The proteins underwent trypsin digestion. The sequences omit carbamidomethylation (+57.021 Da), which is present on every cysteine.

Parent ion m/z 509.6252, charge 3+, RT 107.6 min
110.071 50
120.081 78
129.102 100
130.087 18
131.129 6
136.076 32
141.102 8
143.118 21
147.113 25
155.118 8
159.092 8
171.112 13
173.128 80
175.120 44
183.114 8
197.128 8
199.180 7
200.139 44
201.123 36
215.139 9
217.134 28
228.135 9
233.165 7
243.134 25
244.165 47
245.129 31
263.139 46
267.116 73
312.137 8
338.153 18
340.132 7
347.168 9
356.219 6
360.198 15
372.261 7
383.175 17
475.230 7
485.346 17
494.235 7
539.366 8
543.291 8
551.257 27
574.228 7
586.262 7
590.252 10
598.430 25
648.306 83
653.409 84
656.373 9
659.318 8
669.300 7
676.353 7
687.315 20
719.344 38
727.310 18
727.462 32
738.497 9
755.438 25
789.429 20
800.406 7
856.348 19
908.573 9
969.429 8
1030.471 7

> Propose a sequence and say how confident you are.
1) TPACSGLLEILKPK, 99%

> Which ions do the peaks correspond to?
- y1-H2O, 129.102
- y1-NH3, 130.087
- y1, 147.113
- a2, 171.112
- y2, 244.165
- y3, 372.261
- y4, 485.346
- b6, 574.228
- y5, 598.430
- y12-NH3 2+, 656.373
- a7, 659.318
- b7-H2O, 669.300
- b7, 687.315
- b8, 800.406

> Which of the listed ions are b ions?
b6, b7 and b8.

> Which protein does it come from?
Bifunctional diaminohydroxyphosphoribosylaminopyrimidine deaminase/5-amino-6-(5-phosphoribosylamino)uracil reductase (B0X41_01965, A0AB36KFF7, Helicobacter pylori), residues 112 to 125; number of other genes with the same peptide: 22.

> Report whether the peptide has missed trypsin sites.
None.

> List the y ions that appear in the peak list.
y1, y2, y3, y4 and y5.